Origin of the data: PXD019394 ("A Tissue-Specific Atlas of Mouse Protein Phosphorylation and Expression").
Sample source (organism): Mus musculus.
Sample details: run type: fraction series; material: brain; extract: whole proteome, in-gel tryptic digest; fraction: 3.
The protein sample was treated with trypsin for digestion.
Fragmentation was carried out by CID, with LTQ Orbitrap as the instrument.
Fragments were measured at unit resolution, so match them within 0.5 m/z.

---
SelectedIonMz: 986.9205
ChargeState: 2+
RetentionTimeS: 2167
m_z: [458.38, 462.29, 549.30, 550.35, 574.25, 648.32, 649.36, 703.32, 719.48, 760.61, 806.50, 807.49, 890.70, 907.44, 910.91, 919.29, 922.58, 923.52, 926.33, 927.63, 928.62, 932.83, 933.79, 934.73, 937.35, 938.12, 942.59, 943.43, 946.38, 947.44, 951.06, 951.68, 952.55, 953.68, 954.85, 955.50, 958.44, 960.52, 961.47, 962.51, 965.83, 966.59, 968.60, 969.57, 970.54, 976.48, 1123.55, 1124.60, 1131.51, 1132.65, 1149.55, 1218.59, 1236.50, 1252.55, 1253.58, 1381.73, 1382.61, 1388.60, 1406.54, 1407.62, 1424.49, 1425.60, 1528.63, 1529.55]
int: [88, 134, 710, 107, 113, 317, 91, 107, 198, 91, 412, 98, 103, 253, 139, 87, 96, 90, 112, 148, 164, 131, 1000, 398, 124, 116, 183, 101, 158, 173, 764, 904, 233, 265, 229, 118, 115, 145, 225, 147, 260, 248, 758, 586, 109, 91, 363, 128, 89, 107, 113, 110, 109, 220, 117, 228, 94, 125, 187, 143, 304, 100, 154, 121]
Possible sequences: {"EDSIM[+15.9949]EEESTSAVSEASR": "99%"}
Elemental formula: C76H125N21O38S
Calculated mass: 1971.8215 Da
Precursor mass error: +2.5 ppm
Intensity explained: 39%
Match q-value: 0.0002
Protein match: E3 ubiquitin-protein ligase UBR1 (Ubr1, O70481)
Protein positions: 1065-1082
Organism: Mus musculus
Observed mass: 1971.826 Da
Residues the ladder does not order: D2-I4, E8-S9, E15-R18
Annotation: y4 = 462.29, y5 = 549.30, y5+i = 550.35, b5-H2O = 574.25, y6 = 648.32, y6+i = 649.36, b6-H2O = 703.32, y7 = 719.48, y8 = 806.50, y8+i = 807.49, y9 = 907.44, y17^2 = 922.58, b8-H2O = 961.47, b8-H2O+i = 962.51, y10-H2O = 976.48, y11 = 1123.55, y11+i = 1124.60, b10-H2O = 1149.55, b11-H2O = 1236.50, y12 = 1252.55, y12+i = 1253.58, y13 = 1381.73, y13+i = 1382.61, b13-H2O = 1406.54, b13-H2O+i = 1407.62, b13 = 1424.49, b13+i = 1425.60, y14 = 1528.63, y14+i = 1529.55